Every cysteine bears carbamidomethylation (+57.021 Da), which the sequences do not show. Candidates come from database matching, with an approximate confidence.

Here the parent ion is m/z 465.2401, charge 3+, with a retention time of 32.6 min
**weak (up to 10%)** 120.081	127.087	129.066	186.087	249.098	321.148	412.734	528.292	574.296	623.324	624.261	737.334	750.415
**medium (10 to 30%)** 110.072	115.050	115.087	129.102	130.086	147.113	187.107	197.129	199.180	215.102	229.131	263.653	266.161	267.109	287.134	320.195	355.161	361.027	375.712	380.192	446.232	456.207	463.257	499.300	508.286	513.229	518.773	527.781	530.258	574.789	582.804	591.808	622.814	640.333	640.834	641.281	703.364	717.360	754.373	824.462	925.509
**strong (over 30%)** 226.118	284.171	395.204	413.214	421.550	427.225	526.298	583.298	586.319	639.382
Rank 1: GGPQETGQLLEHK
P(correct): 0.99
Calculated mass: 1392.6997 Da
Precursor mass error: -0.9 ppm
Matched intensity: 69%
Backbone bonds with an ion: 11 of 12
Source protein: Aldehyde dehydrogenase family 3 member B2 (ALDH3B2, P48448)
Protein positions: 87-99
Precursor neutral mass: 1392.698 Da
Order not fixed by the main ion series: G7-Q8
Fragment annotation:
m/z 110.072: imm(H)
m/z 115.050: b2
m/z 129.102: y1-H2O
m/z 130.086: y1-NH3
m/z 147.113: y1
m/z 186.087: internal-GQ
m/z 226.118: internal-PQ
m/z 249.098: internal-EH-H2O
m/z 263.653: y4++
m/z 266.161: y2-H2O
m/z 267.109: internal-EH
m/z 284.171: y2
m/z 287.134: internal-TGQ
m/z 320.195: y5++
m/z 355.161: internal-PQE
m/z 375.712: y6-NH3++
m/z 380.192: internal-LEH
m/z 395.204: y3-H2O
m/z 412.734: y7++
m/z 413.214: y3
m/z 427.225: y11+++
m/z 446.232: y12+++
m/z 456.207: internal-PQET
m/z 463.257: y8++
m/z 508.286: y4-H2O
m/z 513.229: internal-PQETG
m/z 518.773: y9-H2O++
m/z 526.298: y4
m/z 527.781: y9++
m/z 582.804: y10-H2O++
m/z 583.298: y10-NH3++
m/z 591.808: y10++
m/z 639.382: y5
m/z 640.333: y11++
m/z 640.834: y11++ isotope
m/z 750.415: y6-NH3
m/z 824.462: y7
m/z 925.509: y8

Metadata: The sample was sourced from Homo sapiens. The experiment used HCD for fragmentation.